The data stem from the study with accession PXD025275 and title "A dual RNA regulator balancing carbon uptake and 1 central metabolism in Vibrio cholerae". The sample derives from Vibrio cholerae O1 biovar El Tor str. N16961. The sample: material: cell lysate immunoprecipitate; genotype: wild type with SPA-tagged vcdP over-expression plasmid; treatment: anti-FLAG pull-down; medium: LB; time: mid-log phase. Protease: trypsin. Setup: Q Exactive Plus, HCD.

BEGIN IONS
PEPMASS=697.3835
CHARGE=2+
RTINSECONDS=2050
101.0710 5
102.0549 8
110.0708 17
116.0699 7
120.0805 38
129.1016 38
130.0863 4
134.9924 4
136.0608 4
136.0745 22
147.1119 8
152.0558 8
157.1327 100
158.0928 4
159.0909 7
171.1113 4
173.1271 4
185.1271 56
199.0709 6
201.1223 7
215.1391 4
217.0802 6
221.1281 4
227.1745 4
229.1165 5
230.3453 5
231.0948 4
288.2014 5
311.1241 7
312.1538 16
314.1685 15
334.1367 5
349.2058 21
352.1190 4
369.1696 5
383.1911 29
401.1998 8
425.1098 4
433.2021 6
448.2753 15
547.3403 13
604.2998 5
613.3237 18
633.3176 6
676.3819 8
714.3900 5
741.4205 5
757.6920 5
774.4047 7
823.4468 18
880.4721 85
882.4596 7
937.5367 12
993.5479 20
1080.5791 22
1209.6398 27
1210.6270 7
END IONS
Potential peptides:
1) AIESIGFEVVTTK | 99%
Modified residues: none
Elemental formula: C63H104N14O21
Bonds covered: 10 of 12
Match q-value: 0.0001
Measured neutral mass: 1392.752 Da
Order not shown by the fragments: A1-I2
Annotated peaks:
102.0549,immonium E
120.0805,immonium F
129.1016,y1-H2O
130.0863,y1-NH3
147.1119,y1
157.1327,a2
171.1113,internal IG
173.1271,internal SI-CO
185.1271,b2
199.0709,internal ES-H2O
201.1223,internal SI
217.0802,internal ES
229.1165,internal EV
314.1685,b3
334.1367,internal GFE
349.2058,y3
383.1911,b4-H2O
401.1998,b4
433.2021,internal GFEV
448.2753,y4
547.3403,y5
676.3819,y6
823.4468,y7
880.4721,y8
993.5479,y9
1080.5791,y10
1209.6398,y11